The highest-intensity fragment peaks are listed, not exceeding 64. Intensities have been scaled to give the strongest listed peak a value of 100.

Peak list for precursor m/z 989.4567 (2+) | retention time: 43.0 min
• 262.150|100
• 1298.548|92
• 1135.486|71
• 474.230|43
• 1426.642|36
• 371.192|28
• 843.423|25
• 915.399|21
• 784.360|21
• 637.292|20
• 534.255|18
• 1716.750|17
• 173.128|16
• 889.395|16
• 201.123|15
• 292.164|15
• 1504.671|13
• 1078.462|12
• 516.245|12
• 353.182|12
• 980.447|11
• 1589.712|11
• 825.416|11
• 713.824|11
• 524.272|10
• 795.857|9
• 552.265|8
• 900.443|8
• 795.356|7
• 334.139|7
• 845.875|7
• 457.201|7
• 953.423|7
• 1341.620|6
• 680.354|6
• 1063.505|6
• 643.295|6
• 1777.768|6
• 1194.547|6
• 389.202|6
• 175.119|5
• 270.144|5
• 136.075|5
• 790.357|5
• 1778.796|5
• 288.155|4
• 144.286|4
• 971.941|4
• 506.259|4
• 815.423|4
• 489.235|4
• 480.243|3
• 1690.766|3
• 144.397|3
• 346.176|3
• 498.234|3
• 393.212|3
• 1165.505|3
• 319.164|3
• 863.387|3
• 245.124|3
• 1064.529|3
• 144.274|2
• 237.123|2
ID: SLSTYKYGYMFYPDSR
Estimated confidence: 0.99
Modifications: none; Chemical formula: C92H128N20O27S; Calculated mass: 1976.8978 Da; Error: +0.5 ppm; Intensity explained: 88%; Bonds covered: 13 of 15; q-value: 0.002
Fragment ions: 175.119 -> y(1), 262.150 -> y(2), 474.230 -> y(4), 637.292 -> y(5), 784.360 -> y(6), 915.399 -> y(7), 1078.462 -> y(8), 1135.486 -> y(9), 1298.548 -> y(10), 1426.642 -> y(11), 713.824 -> y(11)++, 1589.712 -> y(12), 795.356 -> y(12)++, 1690.766 -> y(13), 845.875 -> y(13)++, 889.395 -> y(14)++, 201.123 -> b(2), 288.155 -> b(3), 389.202 -> b(4), 552.265 -> b(5), 680.354 -> b(6), 843.423 -> b(7), 900.443 -> b(8), 1063.505 -> b(9), 1194.547 -> b(10), 1341.620 -> b(11), 1504.671 -> b(12), 1716.750 -> b(14), 245.124 -> y(2)-NH3, 457.201 -> y(4)-NH3, 270.144 -> b(3)-H2O, 371.192 -> b(4)-H2O, 534.255 -> b(5)-H2O, 825.416 -> b(7)-H2O, 173.128 -> a(2), 524.272 -> a(5), 815.423 -> a(7), 980.447 -> parent-H2O++, 292.164 -> internal-YK, 393.212 -> internal-TYK, 480.243 -> internal-STYK, 136.075 -> Imm-Y, 795.857 -> y(12)++ M+1

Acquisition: Bottom-up proteomic characterization of crude venom from the Amazonian scorpion Tityus metuendus, part of a comparison of venoms from three Amazonian scorpion species with Tityus serrulatus as reference. This dataset holds a single run of T. metuendus venom digested with the multi-enzymatic limited digestion (MELD) protocol. Venom (10 µg) reduced, alkylated, digested with trypsin/Glu-C/chymotrypsin at high and low ratios (MELD), pooled; nanoLC (HSS T3 C18) on Q Exactive Plus, positive mode, Top12 DDA. Sample details: organism: Tityus metuendus; material: crude soluble venom; extract: multi-enzymatic limited digestion (trypsin, Glu-C, chymotrypsin); method: nanoLC-MS/MS, Q Exactive Plus, positive mode, DDA Top12. Precursors were fragmented using HCD.